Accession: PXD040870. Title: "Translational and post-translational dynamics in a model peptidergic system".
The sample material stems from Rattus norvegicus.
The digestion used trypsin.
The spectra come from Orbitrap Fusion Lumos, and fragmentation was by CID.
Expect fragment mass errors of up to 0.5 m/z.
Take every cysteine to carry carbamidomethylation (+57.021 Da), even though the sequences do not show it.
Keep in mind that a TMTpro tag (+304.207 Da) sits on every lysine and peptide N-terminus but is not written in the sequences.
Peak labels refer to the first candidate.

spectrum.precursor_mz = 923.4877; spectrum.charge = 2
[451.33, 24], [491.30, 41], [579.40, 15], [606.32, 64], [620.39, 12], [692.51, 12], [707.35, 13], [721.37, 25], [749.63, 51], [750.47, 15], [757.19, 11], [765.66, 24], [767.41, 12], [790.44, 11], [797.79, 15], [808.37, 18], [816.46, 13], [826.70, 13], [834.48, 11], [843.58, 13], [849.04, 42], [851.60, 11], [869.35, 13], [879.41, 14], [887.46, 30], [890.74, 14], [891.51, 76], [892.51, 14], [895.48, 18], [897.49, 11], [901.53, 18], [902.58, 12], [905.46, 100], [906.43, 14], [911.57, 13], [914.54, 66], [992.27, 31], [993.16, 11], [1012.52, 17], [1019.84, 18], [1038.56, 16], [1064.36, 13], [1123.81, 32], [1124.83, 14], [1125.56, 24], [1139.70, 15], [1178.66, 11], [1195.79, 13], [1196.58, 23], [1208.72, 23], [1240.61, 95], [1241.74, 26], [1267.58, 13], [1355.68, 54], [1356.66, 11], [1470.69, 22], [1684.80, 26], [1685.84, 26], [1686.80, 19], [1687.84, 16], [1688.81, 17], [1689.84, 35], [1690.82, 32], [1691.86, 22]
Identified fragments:
579.40: y5
721.37: y7 +AA
834.48: y8 +L
891.51: y9 +G
1038.56: y10 +F
1139.70: y11 +T
1240.61: y12 +T
1355.68: y13 +D
1470.69: y14 +N(+0.98)
491.30: b2 +AN(+0.98)
606.32: b3 +D
707.35: b4 +T
808.37: b5 +T
1012.52: b7 +FG
1125.56: b8 +L
1196.58: b9 +A
1267.58: b10 +A
816.46: y8-H2O
790.44: b5-H2O
1178.66: b9-H2O
914.54: p-H2O++
892.51: y9 13C
1241.74: y12 13C
1356.66: y13 13C
Likeliest peptide: AN(+0.98)DTTFGLAAGVFTR [confident, 99%]
PTMs: deamidation on N2
Calculated monoisotopic mass: 1844.9593 Da
Explained intensity: 45%
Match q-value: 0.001
From protein: 4-trimethylaminobutyraldehyde dehydrogenase (Aldh9a1, Q9JLJ3)
Species: Rattus norvegicus
Measured neutral mass: 1844.961 Da
Order taken from the database: G11-R15